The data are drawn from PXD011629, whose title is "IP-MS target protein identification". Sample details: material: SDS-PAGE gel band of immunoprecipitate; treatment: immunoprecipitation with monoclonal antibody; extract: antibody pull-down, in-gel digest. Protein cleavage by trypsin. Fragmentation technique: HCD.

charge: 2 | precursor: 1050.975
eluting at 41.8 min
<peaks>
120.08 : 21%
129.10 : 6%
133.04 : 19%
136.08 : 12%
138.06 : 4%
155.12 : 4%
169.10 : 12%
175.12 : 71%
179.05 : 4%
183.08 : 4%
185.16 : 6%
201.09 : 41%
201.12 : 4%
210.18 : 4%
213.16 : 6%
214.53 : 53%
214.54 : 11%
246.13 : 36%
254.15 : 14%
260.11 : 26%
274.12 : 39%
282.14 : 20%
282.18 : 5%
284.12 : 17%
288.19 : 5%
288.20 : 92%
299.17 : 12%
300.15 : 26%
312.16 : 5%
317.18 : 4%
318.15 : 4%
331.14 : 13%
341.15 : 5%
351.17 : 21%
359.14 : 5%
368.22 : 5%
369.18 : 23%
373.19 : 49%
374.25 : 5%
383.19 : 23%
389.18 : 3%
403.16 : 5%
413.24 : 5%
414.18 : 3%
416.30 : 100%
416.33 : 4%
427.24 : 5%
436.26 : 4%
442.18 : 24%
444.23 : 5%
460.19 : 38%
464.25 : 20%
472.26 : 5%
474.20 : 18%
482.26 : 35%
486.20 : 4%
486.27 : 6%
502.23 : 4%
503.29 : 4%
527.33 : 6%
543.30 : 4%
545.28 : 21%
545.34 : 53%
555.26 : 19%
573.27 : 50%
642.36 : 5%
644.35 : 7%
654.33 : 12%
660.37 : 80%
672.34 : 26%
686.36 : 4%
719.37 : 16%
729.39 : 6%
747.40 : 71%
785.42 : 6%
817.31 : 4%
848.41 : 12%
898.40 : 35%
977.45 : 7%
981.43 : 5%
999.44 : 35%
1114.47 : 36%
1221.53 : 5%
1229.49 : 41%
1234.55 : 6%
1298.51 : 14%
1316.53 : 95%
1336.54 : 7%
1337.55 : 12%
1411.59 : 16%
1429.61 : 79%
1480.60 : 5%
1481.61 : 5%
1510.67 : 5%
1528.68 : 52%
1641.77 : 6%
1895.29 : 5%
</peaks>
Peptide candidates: {"EAVC[Carbamidomethyl]IVLSDDTC[Trioxidation]SDEKIR": "probable"}
Mods: carbamidomethylation on C4 and trioxidation on C12
Monoisotopic mass: 2099.9351 Da
Matched intensity: 75%
Bond coverage: 16 of 17
Protein's organism: Homo sapiens
Measured neutral mass: 2099.935 Da
Residues whose order the peaks leave open: E1-A2
Peak assignments: 416.30 y3 | 1316.53 y11 | 288.20 y2 | 660.37 y5 | 1429.61 y12 | 747.40 y6 | 175.12 y1 | 545.34 y4 | 1528.68 y13 | 573.27 b5 | 373.19 int. VC[Carbamidomethyl]I | 1229.49 y10 | 201.09 b2 | 274.12 int. C[Carbamidomethyl]I | 460.19 b4 | 246.13 int. C[Carbamidomethyl]I-CO | 1114.47 y9 | 999.44 y8 | 898.40 y7 | 672.34 b6 | 260.11 int. VC[Carbamidomethyl] | 300.15 b3 | 442.18 b4-H2O | 545.28 a5 | 282.14 b3-H2O | 133.04 imm(C(cam)) | 555.26 b5-H2O | 1411.59 y12-H2O | 1298.51 y11-H2O | 331.14 int. AVC[Carbamidomethyl] | 654.33 b6-H2O | 644.35 a6 | 977.45 y17-H2O++ | 1336.54 b12-H2O | 527.33 y4-H2O | 1641.77 y14 | 486.27 int. C[Carbamidomethyl]IVL | 213.16 int. IV | 785.42 b7 | 729.39 y6-H2O | 185.16 int. IV-CO | 642.36 y5-H2O | 444.23 int. AVC[Carbamidomethyl]I | 1510.67 y13-H2O | 981.43 y8-H2O | 472.26 int. VC[Carbamidomethyl]IV | 201.12 int. LS | 183.08 b2-H2O